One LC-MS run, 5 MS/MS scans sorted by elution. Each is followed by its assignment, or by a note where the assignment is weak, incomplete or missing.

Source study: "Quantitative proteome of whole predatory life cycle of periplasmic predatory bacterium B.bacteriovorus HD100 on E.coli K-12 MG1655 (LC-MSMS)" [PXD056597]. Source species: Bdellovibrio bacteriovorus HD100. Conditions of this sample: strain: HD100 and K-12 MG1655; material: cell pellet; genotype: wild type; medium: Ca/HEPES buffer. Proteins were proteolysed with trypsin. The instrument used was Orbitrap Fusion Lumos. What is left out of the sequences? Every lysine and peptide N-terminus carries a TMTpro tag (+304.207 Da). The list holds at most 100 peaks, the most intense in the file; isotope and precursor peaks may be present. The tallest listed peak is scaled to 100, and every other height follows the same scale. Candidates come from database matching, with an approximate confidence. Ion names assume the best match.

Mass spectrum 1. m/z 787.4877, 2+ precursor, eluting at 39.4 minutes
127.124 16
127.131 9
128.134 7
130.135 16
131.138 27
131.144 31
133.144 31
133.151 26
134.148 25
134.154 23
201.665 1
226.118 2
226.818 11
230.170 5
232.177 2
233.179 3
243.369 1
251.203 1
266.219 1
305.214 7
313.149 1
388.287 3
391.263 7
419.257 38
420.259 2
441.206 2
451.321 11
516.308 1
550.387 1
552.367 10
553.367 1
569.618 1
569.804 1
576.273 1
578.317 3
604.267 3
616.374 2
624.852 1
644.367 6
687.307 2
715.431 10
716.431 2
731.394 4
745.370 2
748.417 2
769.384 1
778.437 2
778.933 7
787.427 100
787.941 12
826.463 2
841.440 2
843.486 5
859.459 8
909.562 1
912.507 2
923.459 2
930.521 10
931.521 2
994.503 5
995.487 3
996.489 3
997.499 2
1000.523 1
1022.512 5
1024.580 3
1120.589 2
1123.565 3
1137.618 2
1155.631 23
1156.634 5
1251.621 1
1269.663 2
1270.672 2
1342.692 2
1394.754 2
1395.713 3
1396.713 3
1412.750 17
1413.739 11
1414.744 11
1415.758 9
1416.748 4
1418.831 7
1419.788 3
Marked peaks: no ion series assigned
Match: unknown
Seems to contain ions of: NPQSQYTK/2 at m/z 787.44, with y1 451.321, b2 516.308, y2 552.367, b3 644.367, y3 715.431, y4 843.486, b5 859.459, y5 930.521, b7 1123.565, y7 1155.631

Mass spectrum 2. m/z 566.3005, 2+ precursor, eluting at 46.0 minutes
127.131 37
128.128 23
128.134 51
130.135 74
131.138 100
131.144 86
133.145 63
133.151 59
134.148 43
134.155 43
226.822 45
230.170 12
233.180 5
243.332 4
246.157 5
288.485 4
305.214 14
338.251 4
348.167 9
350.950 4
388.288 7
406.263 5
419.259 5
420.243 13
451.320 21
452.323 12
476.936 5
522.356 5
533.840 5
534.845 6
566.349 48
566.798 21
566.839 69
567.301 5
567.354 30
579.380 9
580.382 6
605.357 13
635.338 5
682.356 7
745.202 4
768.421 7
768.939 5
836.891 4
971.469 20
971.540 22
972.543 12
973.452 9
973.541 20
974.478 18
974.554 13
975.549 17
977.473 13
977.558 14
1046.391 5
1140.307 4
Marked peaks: no ion series assigned
Match: no confident match

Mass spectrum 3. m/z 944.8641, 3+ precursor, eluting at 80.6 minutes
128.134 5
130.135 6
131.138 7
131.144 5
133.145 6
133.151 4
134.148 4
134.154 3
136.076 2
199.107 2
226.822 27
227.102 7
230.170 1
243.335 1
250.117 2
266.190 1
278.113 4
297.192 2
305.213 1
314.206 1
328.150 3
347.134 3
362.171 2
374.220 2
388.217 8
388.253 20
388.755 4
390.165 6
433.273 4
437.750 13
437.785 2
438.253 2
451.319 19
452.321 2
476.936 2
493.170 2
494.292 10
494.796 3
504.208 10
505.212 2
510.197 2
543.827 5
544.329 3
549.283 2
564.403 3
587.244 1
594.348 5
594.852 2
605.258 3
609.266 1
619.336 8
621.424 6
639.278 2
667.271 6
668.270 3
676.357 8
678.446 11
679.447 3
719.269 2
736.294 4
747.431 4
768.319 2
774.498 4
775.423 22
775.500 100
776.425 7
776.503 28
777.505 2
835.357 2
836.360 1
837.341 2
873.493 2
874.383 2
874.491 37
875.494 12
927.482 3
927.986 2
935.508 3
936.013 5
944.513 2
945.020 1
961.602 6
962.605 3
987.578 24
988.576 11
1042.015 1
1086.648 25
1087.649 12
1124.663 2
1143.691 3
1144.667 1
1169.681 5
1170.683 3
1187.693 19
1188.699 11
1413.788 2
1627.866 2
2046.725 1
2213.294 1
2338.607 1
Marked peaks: no ion series assigned
Match: unidentified

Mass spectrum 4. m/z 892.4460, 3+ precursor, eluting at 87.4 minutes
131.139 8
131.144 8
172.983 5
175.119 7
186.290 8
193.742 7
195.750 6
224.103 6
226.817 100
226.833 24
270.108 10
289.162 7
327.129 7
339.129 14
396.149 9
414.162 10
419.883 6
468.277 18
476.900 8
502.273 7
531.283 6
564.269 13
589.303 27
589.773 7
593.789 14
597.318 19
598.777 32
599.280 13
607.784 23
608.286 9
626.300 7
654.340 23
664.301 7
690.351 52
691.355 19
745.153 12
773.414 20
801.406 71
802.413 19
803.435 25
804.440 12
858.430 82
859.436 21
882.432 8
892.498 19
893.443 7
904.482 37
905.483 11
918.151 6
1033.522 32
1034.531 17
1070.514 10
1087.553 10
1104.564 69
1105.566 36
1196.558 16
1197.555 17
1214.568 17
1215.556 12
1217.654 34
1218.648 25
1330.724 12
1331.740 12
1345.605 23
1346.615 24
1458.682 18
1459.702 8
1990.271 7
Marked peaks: no ion series assigned
Match: unassigned

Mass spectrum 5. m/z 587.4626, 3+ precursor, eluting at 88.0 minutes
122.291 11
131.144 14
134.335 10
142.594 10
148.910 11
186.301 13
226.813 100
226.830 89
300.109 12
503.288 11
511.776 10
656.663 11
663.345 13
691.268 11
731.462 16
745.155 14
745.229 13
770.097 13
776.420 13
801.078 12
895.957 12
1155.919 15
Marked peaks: no ion series assigned
Match: unidentified